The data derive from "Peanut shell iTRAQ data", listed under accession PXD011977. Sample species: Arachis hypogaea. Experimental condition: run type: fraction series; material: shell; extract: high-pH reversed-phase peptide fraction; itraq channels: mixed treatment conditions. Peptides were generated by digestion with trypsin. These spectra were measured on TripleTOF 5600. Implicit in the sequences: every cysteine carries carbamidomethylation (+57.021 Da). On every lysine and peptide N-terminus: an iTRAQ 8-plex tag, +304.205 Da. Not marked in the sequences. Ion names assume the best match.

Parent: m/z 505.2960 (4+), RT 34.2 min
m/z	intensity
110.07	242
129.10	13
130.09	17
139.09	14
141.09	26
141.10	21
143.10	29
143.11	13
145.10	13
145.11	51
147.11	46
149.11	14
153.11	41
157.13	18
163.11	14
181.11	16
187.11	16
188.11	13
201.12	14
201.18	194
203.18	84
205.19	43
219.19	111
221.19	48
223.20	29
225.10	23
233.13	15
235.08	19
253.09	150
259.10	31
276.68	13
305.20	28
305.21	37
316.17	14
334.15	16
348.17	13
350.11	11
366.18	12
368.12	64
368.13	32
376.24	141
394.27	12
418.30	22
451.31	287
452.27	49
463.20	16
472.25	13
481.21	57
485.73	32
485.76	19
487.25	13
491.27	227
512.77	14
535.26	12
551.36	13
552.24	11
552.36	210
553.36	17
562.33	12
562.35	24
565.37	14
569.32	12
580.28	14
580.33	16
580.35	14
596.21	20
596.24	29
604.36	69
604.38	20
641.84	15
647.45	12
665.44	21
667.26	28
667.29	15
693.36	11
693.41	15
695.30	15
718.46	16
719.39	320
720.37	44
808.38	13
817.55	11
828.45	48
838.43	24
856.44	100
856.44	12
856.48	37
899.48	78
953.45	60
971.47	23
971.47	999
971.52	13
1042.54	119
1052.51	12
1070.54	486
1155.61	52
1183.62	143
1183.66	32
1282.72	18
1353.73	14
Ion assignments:
y1 +K: 451.31
y2 +T: 552.36
y2^2: 276.68
y3 +L: 665.44
b1 +A: 376.24
b2 +N[+0.9840]: 491.27
b3 +L: 604.36
b4 +D: 719.39
b5 +H: 856.44
b6 +D: 971.47
b7 +V: 1070.54
b8 +I: 1183.62
b9 +V: 1282.72
b9^2: 641.84
b10 +A: 1353.73
y5-H2O: 817.55
b5-H2O: 838.43
b6-H2O: 953.45
a5: 828.45
a7: 1042.54
int DH: 253.09
int LDH: 366.18
int DHD: 368.12
int N[+0.9840]LDH: 481.21
Imm-H: 110.07
whole tag: 305.21
Best candidate: AN[+0.9840]LDHDVIVALTK
Confidence in the match: confident
Other possibilities: nothing close
Monoisotopic mass: 2017.1669 Da
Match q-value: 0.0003